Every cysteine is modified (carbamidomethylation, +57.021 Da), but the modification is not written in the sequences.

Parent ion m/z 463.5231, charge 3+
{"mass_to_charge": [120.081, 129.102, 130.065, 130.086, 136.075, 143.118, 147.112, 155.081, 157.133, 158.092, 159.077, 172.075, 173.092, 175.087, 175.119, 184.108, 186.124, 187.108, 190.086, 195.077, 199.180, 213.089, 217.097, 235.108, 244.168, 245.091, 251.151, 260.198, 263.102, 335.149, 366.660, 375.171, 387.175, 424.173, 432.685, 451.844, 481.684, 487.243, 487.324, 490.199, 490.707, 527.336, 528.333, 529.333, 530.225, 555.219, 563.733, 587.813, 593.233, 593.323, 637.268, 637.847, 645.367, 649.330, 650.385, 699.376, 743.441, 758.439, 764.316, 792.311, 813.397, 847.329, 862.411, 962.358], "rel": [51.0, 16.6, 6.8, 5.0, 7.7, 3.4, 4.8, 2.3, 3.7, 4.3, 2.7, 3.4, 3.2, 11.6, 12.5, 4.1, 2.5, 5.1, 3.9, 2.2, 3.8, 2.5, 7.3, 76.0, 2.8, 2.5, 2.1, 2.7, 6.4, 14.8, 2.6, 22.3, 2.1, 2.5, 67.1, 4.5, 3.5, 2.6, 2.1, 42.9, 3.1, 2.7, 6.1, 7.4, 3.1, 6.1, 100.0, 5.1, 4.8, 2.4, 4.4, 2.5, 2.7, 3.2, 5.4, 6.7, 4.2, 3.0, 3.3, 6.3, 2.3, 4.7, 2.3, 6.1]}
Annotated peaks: 175.119 -> y1, 335.149 -> y2, 593.233 -> y4, 375.171 -> y5^2, 432.685 -> y6^2, 490.199 -> y7^2, 563.733 -> y8^2, 637.268 -> y9^2, 263.102 -> b2, 158.092 -> y1-17, 366.660 -> y5-17^2, 847.329 -> y6-17, 424.173 -> y6-17^2, 962.358 -> y7-17, 481.684 -> y7-17^2, 555.219 -> y8-17^2, 245.091 -> b2-18, 235.108 -> a2, 120.081 -> immonium F
Likeliest peptide: DFFDDREECR
Confidence: high, 99%
Could also be: none
PTMs: only the fixed ones
Share of listed intensity explained: 69%
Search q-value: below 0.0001
Precursor neutral mass: 1387.547 Da
Residues whose order the peaks leave open: none

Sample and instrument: Source species: Lathyrus oleraceus. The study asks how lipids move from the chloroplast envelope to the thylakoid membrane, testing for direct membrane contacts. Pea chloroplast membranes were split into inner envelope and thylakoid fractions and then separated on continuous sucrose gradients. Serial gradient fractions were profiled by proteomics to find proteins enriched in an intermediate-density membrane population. Pea chloroplasts were lysed, and membranes were separated on discontinuous then continuous sucrose gradients. Fractions were TCA-precipitated, gel-loaded and digested in-gel with trypsin. Peptides were run by nano-LC-MS/MS on a CSH C18 column with an Orbitrap Eclipse and searched with Mascot. Sample details: material: chloroplast membrane fraction; extract: sucrose gradient membrane fraction, in-gel tryptic digest. Proteins were proteolysed with trypsin. These spectra were measured on Orbitrap Eclipse.